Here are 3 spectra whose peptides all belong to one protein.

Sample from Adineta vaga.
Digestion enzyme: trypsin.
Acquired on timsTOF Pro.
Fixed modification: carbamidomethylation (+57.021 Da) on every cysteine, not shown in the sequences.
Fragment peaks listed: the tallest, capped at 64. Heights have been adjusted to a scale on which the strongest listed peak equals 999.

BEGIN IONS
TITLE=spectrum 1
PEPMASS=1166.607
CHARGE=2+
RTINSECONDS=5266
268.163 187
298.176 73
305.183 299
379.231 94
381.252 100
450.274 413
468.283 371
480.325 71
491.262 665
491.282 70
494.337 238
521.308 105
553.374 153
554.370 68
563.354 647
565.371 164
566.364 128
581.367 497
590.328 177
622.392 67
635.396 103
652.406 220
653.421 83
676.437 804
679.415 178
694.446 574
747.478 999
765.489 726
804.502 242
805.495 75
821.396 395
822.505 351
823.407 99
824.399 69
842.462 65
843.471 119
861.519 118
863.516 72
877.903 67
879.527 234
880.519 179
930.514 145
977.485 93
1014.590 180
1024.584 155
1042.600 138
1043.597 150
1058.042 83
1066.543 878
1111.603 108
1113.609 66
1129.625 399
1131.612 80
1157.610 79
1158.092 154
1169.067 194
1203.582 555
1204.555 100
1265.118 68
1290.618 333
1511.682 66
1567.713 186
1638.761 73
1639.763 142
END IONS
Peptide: SIPVALLAGGYSPEGVCAVWSAK (confident)
Peak annotations: 305.183 y3, 491.262 y4, 590.328 y5, 821.396 y7, 977.485 y9, 1203.582 y11, 1290.618 y12, 1567.713 y15, 1638.761 y16, 1066.543 y21²⁺, 298.176 b3, 468.283 b5, 581.367 b6, 694.446 b7, 765.489 b8, 822.505 b9, 879.527 b10, 1042.600 b11, 1129.625 b12, 1058.042 y21-NH3²⁺, 379.231 b4-H2O, 450.274 b5-H2O, 563.354 b6-H2O, 676.437 b7-H2O, 747.478 b8-H2O, 804.502 b9-H2O, 861.519 b10-H2O, 1024.584 b11-H2O, 1111.603 b12-H2O, 553.374 a6, 1014.590 a11, 1157.610 parent-H2O²⁺, 1158.092 parent-NH3²⁺, 268.163 int(PVA), 381.252 int(IPVA), 494.337 int(PVALL), 565.371 int(PVALLA), 1043.597 b11 iso1, 1639.763 y16 iso1

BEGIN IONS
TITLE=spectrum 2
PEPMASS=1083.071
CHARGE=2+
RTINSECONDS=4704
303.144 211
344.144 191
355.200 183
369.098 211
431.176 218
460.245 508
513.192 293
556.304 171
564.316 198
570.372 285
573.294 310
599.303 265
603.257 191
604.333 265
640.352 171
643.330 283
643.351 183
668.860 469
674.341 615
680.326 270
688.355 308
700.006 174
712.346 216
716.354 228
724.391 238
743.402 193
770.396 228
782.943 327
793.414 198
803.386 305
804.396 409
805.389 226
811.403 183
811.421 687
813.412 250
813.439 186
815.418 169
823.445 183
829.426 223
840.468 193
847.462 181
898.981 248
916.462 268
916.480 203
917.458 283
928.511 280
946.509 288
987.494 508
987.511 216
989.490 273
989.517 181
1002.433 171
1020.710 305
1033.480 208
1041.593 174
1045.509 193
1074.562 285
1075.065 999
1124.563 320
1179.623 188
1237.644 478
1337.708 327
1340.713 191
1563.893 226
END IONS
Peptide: SVSVDDLLVLHALETNHFR (confident)
Peak annotations: 573.294 y4, 674.341 y5, 803.386 y6, 916.462 y7, 987.494 y8, 1124.563 y9, 1237.644 y10, 668.860 y11²⁺, 946.509 y16²⁺, 603.257 b6, 716.354 b7, 829.426 b8, 928.511 b9, 1041.593 b10, 355.200 b4-H2O, 811.421 b8-H2O, 688.355 a7, 1074.562 parent-NH3²⁺, 344.144 int(DDL), 917.458 y7 iso1

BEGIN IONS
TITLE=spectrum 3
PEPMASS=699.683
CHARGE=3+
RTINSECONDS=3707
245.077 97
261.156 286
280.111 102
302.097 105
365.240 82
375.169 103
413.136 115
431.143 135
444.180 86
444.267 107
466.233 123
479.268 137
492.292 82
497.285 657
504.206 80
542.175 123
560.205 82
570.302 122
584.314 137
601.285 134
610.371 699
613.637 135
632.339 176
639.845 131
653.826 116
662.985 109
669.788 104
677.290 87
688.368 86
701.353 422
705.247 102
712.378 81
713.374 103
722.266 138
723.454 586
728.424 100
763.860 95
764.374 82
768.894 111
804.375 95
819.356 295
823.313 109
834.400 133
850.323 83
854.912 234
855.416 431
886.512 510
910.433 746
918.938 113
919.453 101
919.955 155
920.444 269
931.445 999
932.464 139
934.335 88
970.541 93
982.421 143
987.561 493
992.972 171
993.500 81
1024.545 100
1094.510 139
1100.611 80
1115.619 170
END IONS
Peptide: LFQGDEEYQTYLIHVNK (confident)
Peak annotations: 497.285 y4, 610.371 y5, 723.454 y6, 886.512 y7, 987.561 y8, 1115.619 y9, 639.845 y10²⁺, 768.894 y12²⁺, 854.912 y14²⁺, 261.156 b2, 819.356 b7, 982.421 b8, 918.938 b15²⁺, 970.541 y8-NH3, 910.433 b15-NH3²⁺, 245.077 int(DE), 302.097 int(GDE), 431.143 int(GDEE), 855.416 y14²⁺ iso1

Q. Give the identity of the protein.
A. D-alanyl-D-alanine ligase-like protein (B3G457).

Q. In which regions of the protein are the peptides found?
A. SIPVALLAGGYSPEGVCAVWSAK (7-29), LFQGDEEYQTYLIHVNK (34-50), SVSVDDLLVLHALETNHFR (152-170).

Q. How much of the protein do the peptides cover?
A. Of the 349 residues in the protein, the peptides cover 59, or 17%.